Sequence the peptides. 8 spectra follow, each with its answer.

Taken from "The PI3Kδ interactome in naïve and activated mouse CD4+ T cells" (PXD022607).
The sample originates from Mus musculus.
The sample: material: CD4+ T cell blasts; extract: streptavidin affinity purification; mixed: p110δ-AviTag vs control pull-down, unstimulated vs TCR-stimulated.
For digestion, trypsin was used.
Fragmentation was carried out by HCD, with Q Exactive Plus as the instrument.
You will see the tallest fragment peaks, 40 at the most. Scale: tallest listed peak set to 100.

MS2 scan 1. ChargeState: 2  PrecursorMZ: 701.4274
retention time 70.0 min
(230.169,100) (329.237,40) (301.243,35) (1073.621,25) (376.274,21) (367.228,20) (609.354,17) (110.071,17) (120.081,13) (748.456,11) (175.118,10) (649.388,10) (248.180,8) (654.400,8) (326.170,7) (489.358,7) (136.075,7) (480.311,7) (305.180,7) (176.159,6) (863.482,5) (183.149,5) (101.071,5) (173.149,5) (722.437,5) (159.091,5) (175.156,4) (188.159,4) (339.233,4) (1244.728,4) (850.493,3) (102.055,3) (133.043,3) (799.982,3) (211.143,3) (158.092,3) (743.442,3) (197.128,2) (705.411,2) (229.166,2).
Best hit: [+229.1629]-VPLDVC[+57.0215]LK[+229.1629]
ID confidence: very strong, 99%
Other candidates: none in contention
Monoisotopic mass: 1400.8467 Da; Mass error: -4.6 ppm; Source protein: Transcription initiation factor TFIID subunit 6 (Taf6, Q62311); Organism: Mus musculus; Residues whose order the peaks leave open: P2-L3
Assigned peaks: 230.169 [cleaved tag] | 329.237 [b1] | 301.243 [a1] | 1073.621 [y7] | 376.274 [y1] | 748.456 [y4] | 649.388 [y3] | 654.400 [b4] | 326.170 [internal-PLD] | 489.358 [y2] | 863.482 [y5] | 133.043 [C(cam) immonium]

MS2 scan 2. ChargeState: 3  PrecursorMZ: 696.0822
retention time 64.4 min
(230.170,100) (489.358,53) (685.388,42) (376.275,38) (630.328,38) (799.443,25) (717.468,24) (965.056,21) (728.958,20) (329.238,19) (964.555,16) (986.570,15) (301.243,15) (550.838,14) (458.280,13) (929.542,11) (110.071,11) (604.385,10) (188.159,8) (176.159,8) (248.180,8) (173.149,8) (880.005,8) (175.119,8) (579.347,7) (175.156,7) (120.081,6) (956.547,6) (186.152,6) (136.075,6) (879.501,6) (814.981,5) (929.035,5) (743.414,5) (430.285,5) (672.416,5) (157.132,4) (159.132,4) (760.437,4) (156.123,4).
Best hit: [+229.1629]-VEGDLK[+229.1629]GPDIDIK[+229.1629]
ID confidence: very strong, 99%
Other candidates: none in contention
Monoisotopic mass: 2085.2290 Da; Mass error: -2.0 ppm; Source protein: AHNAK nucleoprotein (Ahnak, E9Q616); Organism: Mus musculus; Residues whose order the peaks leave open: G3-D4, P8-D9
Assigned peaks: 230.170 [cleaved tag] | 489.358 [y2] | 685.388 [b9++] | 376.275 [y1] | 630.328 [b4] | 799.443 [b11++] | 717.468 [y4] | 728.958 [y9++] | 329.238 [b1] | 986.570 [y7] | 301.243 [a1] | 550.838 [b6++] | 458.280 [b2] | 929.542 [y6] | 604.385 [y3] | 880.005 [y12++ iso1] | 579.347 [b7++] | 879.501 [y12++] | 814.981 [y11++] | 743.414 [b5] | 430.285 [a2] | 672.416 [y8++]

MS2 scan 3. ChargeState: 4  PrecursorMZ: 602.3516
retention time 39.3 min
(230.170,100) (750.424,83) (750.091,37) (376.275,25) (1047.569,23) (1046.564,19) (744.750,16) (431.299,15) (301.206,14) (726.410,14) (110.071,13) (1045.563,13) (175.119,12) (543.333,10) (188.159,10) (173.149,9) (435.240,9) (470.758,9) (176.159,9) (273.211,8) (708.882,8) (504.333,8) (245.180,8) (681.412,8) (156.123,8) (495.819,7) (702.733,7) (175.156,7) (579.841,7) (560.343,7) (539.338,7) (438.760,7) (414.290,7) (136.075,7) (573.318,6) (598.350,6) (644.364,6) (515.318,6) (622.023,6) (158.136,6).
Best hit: [+229.1629]-ALEK[+229.1629]EEEEEK[+229.1629]QK[+229.1629]
ID confidence: very strong, 99%
Other candidates: none in contention
Monoisotopic mass: 2405.3825 Da; Mass error: -2.2 ppm; Source protein: Pre-mRNA-processing factor 40 homolog A (Prpf40a, Q9R1C7); Organism: Mus musculus; Residues whose order the peaks leave open: K4-E5
Assigned peaks: 230.170 [cleaved tag] | 376.275 [y1] | 431.299 [y3++] | 301.206 [b1] | 543.333 [b3] | 273.211 [a1] | 708.882 [b8++] | 504.333 [y2] | 495.819 [y4++] | 702.733 [y11+++] | 579.841 [b6++] | 560.343 [y5++] | 414.290 [b2] | 644.364 [b7++] | 515.318 [b5++] | 622.023 [y9+++]

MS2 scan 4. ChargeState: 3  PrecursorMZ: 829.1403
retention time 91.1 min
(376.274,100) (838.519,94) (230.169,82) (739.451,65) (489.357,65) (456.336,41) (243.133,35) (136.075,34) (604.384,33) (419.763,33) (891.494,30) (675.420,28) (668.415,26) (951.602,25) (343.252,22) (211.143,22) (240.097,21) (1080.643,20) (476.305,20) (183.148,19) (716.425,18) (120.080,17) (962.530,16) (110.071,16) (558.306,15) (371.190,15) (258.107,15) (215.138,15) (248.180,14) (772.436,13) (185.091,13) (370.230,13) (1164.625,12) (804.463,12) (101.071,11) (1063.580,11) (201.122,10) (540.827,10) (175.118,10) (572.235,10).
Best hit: [+229.1629]-LLPDAVLEQLTTASEADIK[+229.1629]
ID confidence: very strong, 99%
Other candidates: none in contention
Monoisotopic mass: 2484.4093 Da; Mass error: -4.1 ppm; Source protein: U3 small nucleolar RNA-associated protein NOL7 (Nol7, Q9D7Z3); Organism: Mus musculus; Residues whose order the peaks leave open: P3-D4, Q9-L10
Assigned peaks: 376.274 [y1] | 838.519 [b6] | 230.169 [cleaved tag] | 739.451 [b5] | 489.357 [y2] | 456.336 [b2] | 243.133 [internal-LE] | 604.384 [y3] | 891.494 [y6] | 675.420 [y4] | 668.415 [b4] | 951.602 [b7] | 343.252 [b1] | 211.143 [internal-LP] | 240.097 [internal-EQ-H2O] | 1080.643 [b8] | 183.148 [internal-LP-CO] | 962.530 [y7] | 371.190 [internal-LEQ] | 258.107 [internal-EQ] | 215.138 [internal-LT] | 1164.625 [y9] | 804.463 [y5] | 101.071 [Q immonium] | 1063.580 [y8]

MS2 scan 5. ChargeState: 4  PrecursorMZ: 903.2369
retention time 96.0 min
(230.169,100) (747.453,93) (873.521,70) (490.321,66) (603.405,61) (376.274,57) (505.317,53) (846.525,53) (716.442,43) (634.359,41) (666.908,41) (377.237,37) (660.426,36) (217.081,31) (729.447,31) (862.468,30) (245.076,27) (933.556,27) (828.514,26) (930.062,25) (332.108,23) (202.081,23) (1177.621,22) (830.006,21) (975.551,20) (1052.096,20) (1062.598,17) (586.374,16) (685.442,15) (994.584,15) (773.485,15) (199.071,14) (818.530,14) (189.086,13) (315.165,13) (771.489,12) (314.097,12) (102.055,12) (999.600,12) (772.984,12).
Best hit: [+229.1629]-FIIGSVSEDNSEDEISNLVK[+229.1629]LDLEEK[+229.1629]
ID confidence: very strong, 99%
Other candidates: none in contention
Monoisotopic mass: 3608.9281 Da; Mass error: -2.7 ppm; Source protein: Acetyl-CoA carboxylase 1 (Acaca, Q5SWU9); Organism: Mus musculus; Residues whose order the peaks leave open: N10-E12, D22-L23
Assigned peaks: 230.169 [cleaved tag] | 747.453 [b5] | 873.521 [y11++] | 490.321 [b2] | 603.405 [b3] | 376.274 [y1] | 505.317 [y2] | 846.525 [b6] | 716.442 [y8++] | 634.359 [y3] | 666.908 [y7++] | 377.237 [b1] | 660.426 [b4] | 217.081 [internal-SE] | 729.447 [b5-H2O] | 862.468 [y5] | 245.076 [internal-ED] | 933.556 [b7] | 828.514 [b6-H2O] | 930.062 [y12++] | 332.108 [internal-SED] | 202.081 [internal-NS] | 1177.621 [b9] | 830.006 [y10++] | 975.551 [y6] | 1052.096 [y14++] | 1062.598 [b8] | 586.374 [internal-K[+229.1629]LD] | 685.442 [internal-VK[+229.1629]LD] | 994.584 [y13++] | 773.485 [y9++ iso1] | 199.071 [internal-SE-H2O] | 818.530 [a6] | 189.086 [internal-SE-CO] | 315.165 [internal-ISN] | 314.097 [internal-SED-H2O] | 102.055 [E immonium] | 772.984 [y9++]

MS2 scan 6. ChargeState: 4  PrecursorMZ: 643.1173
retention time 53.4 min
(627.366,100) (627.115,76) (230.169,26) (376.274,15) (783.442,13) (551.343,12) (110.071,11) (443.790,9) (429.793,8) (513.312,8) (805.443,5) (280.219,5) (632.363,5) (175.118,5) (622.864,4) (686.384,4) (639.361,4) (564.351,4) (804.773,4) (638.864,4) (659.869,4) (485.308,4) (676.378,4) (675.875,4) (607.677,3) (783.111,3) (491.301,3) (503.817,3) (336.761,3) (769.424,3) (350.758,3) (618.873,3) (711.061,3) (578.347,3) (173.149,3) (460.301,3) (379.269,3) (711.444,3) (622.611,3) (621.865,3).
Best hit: [+229.1629]-K[+229.1629]LGEM[+15.9949]WSEQSAK[+229.1629]DK[+229.1629]
ID confidence: strong, 90%
Other candidates: none in contention
Monoisotopic mass: 2568.4393 Da; Mass error: +0.3 ppm; Source protein: High mobility group protein B2 (Hmgb2, P30681); Organism: Mus musculus; Residues whose order the peaks leave open: K1-L2, M5-S7, E8-Q9, A11-K12
Assigned peaks: 627.366 [parent-CH4SO++++ iso1] | 627.115 [parent-CH4SO++++] | 230.169 [cleaved tag] | 376.274 [y1] | 443.790 [b4++] | 632.363 [y7++] | 638.864 [parent-NH3++++] | 491.301 [y2] | 503.817 [y5++] | 350.758 [b2++] | 460.301 [y4++] | 379.269 [b3++]

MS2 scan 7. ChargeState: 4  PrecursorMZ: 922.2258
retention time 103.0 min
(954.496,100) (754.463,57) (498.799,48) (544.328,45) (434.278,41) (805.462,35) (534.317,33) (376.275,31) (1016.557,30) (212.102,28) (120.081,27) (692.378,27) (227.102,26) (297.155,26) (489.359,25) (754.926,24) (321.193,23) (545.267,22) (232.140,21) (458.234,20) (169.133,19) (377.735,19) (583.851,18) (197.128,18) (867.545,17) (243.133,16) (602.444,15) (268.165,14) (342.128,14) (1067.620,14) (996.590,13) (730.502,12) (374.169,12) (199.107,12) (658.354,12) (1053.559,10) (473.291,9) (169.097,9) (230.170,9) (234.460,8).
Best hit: [+229.1629]-AATAPLLEAVDNLSAFASNPEFSSVPAQISPEGR
ID confidence: strong, 90%
Other candidates: none in contention
Monoisotopic mass: 3684.8838 Da; Mass error: -2.6 ppm; Source protein: Talin-1 (Tln1, P26039); Organism: Mus musculus; Residues whose order the peaks leave open: A1-T3, P5-L6, V10-S24, P26-Q28, P31-E32, G33-R34
Assigned peaks: 954.496 [y9] | 754.463 [b6] | 544.328 [b4] | 120.081 [F immonium] | 297.155 [internal-PAQ] | 545.267 [y5] | 232.140 [y2] | 458.234 [y4] | 867.545 [b7] | 268.165 [internal-VPA] | 1067.620 [b9] | 996.590 [b8] | 374.169 [internal-PEF] | 658.354 [y6] | 1053.559 [y10] | 473.291 [b3] | 230.170 [cleaved tag]

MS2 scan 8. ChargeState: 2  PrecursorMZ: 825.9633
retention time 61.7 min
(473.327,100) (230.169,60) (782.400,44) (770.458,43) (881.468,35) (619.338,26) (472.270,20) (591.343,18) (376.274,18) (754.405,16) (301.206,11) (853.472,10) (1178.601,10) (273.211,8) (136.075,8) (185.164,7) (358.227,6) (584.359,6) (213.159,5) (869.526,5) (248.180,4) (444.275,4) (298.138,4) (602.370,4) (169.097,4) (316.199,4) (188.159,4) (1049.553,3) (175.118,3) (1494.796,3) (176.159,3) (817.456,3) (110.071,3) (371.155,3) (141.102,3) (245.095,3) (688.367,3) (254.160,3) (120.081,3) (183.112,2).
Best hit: [+229.1629]-AGNFYVPAEPK[+229.1629]
ID confidence: very strong, 99%
Other candidates: none in contention
Monoisotopic mass: 1649.9183 Da; Mass error: -3.8 ppm; Source protein: Large ribosomal subunit protein uL30 (Rpl7, P14148); Organism: Mus musculus; Residues whose order the peaks leave open: P7-A8
Assigned peaks: 473.327 [y2] | 230.169 [cleaved tag] | 782.400 [b5] | 770.458 [y5] | 881.468 [b6] | 619.338 [b4] | 472.270 [b3] | 591.343 [a4] | 376.274 [y1] | 754.405 [a5] | 301.206 [b1] | 853.472 [a6] | 1178.601 [b9] | 273.211 [a1] | 136.075 [Y immonium] | 358.227 [b2] | 584.359 [y3-H2O] | 869.526 [y6] | 444.275 [a3] | 298.138 [internal-PAE] | 602.370 [y3] | 169.097 [internal-PA] | 1049.553 [b8] | 817.456 [parent-NH3++] | 141.102 [internal-PA-CO] | 120.081 [F immonium]